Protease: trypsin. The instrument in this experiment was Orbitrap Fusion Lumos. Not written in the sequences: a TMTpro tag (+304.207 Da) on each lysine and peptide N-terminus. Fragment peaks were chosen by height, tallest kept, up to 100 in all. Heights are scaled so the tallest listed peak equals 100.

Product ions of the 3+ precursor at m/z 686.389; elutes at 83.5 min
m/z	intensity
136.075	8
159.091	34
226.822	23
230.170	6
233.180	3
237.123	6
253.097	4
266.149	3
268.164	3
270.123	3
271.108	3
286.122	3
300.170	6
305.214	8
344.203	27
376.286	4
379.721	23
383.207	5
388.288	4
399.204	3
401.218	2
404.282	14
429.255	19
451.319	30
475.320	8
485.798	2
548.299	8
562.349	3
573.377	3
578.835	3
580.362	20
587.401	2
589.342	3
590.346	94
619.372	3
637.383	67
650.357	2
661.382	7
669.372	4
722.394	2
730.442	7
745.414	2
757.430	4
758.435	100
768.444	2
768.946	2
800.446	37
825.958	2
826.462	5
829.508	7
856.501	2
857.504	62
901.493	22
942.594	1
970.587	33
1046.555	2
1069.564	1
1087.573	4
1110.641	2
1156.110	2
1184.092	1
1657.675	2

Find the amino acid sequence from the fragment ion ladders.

The precursor has m/z 686.389 and charge 3+, which gives a neutral mass of 2056.145 Da.

y series (read from the C-terminus; start 19.018, water plus a proton):
y1 451.319: +432.301 = K(+304.21)
y2 580.362: +129.043 = E
y3 637.383: +57.021 = G
y4 800.446: +163.063 = Y
y5 901.493: +101.047 = T
y6 1087.573: +186.080 = W
Going from the last y ion to the whole peptide (MH+): 969.58 = an open gap

Beginning at a proton (1.007), read the b ions from the N-terminus:
b1 404.282: +403.275 = V with the terminal +304.21
b2 475.320: +71.038 = A
b3 590.346: +115.026 = D
b5 758.435: +168.089 = a gap that fits A + P (order open)
b6 857.504: +99.069 = V
b7 970.587: +113.083 = L/I

That gives VAD(168.089 Da)VLWTYGEK; these steps do not settle the rest. Read L as L or I.

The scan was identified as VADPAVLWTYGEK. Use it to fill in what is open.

PA accounts for the 168.089 gap (calc. 168.090).
The whole peptide comes to 2056.149 Da, against 2056.145 measured.

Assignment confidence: 0.99
Peak identities:
451.319	y1
580.362	y2
637.383	y3
800.446	y4
901.493	y5
1087.573	y6
404.282	b1
475.320	b2
590.346	b3
758.435	b5
857.504	b6
970.587	b7
619.372	y3-H2O
1069.564	y6-H2O
376.286	a1
562.349	a3
730.442	a5
829.508	a6
942.594	a7
268.164	internal PAV
300.170	internal LW
383.207	internal LWT-H2O
401.218	internal LWT
136.075	immonium Y
159.091	immonium W
305.214	cleaved tag